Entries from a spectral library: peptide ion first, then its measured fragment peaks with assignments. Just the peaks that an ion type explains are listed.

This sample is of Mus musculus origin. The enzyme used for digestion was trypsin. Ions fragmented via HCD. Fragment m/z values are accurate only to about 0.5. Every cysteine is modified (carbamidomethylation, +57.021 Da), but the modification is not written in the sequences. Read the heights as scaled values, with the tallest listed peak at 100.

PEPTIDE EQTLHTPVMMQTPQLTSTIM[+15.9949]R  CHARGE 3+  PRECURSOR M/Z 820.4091
104.1 20 imm. M
175.2 10 y1
258.1 11 b2
435.2 8 y3
519.3 13 b9++
531.9 100 y9++
582.4 17 y10++
591.2 8 b5-H2O
609.3 12 b5
623.2 25 y5
624.3 7 y5 isotope
649.0 11 b11++
699.4 17 b12++
710.3 43 b6
711.4 10 b6 isotope
724.3 47 y6
725.3 16 y6 isotope
837.4 39 y7
838.4 16 y7 isotope
888.4 17 b8-H2O
906.4 30 b8
907.4 14 b8 isotope
965.5 11 y8
1037.3 7 b9
1062.4 8 y9
Confidence: confident

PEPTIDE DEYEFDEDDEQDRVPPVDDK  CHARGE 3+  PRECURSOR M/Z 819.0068
136.1 66 imm. Y
147.2 29 y1
217.0 43 a2
245.1 74 b2
262.2 23 y2
408.1 18 b3
537.1 18 b4
670.2 53 y6
671.3 24 y6 isotope
769.4 27 y7
770.3 17 y7 isotope
886.5 74 y15++
960.1 100 y16++
Confidence: confident

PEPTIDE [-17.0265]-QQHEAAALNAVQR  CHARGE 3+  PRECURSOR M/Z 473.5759
175.2 13 y1
240.1 3 b2
286.2 8 y2-NH3
303.2 30 y2
324.7 6 b6++
350.8 2 y6++
377.1 5 b3
402.3 42 y3
403.2 6 y3 isotope
456.2 3 y4-NH3
506.2 15 b4
507.2 4 b4 isotope
509.4 6 b10++
570.2 18 y5-NH3
571.2 6 y5-NH3 isotope
577.2 32 b5
578.2 10 b5 isotope
587.3 75 y5
588.3 21 y5 isotope
648.2 70 b6
649.2 22 b6 isotope
683.3 11 y6-NH3
684.3 4 y6-NH3 isotope
700.3 8 y6
719.2 100 b7
720.2 38 b7 isotope
832.4 16 b8
833.4 7 b8 isotope
946.3 4 b9
947.4 2 b9 isotope
Confidence: confident

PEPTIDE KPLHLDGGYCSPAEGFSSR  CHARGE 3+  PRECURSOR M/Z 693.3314
120.1 13 imm. F
136.1 19 imm. Y
157.1 16 y1-H2O
226.2 7 b2
409.7 10 b8++
425.8 69 y8++
469.4 15 y9++
476.2 8 b4
491.4 17 b9++
549.3 11 y10++
553.3 33 y5
554.3 13 y5 isotope
571.4 25 b10++ or b5-H2O
589.3 9 b5
614.8 34 b11++
682.2 43 y6
698.9 24 b13++
753.3 37 y7
754.3 13 y7 isotope
763.5 10 b14++
818.5 8 b8
833.4 7 y8-NH3
850.4 100 y8
851.4 41 y8 isotope
937.4 33 y9
938.4 9 y9 isotope
981.4 14 b9
982.5 9 b9 isotope
Confidence: confident

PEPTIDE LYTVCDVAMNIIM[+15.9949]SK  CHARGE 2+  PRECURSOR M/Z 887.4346
129.1 15 y1-H2O
136.2 42 imm. Y
234.2 27 y2
249.2 86 a2
277.2 99 b2
360.2 86 b3-H2O
361.1 25 b3-H2O isotope
378.1 100 b3
379.0 16 b3 isotope
381.2 87 y3
382.2 20 y3 isotope
459.2 46 b4-H2O
494.2 55 y4
607.2 17 y5
649.4 28 y11++
721.4 52 y6
722.3 22 y6 isotope
734.3 13 b6-H2O
752.3 14 b6
833.3 20 b7-H2O
851.3 23 b7
852.3 79 y7
853.5 31 y7 isotope
878.4 24 precursor-H2O++
922.3 14 b8
923.4 93 y8
924.3 40 y8 isotope
1297.6 25 y11
Confidence: confident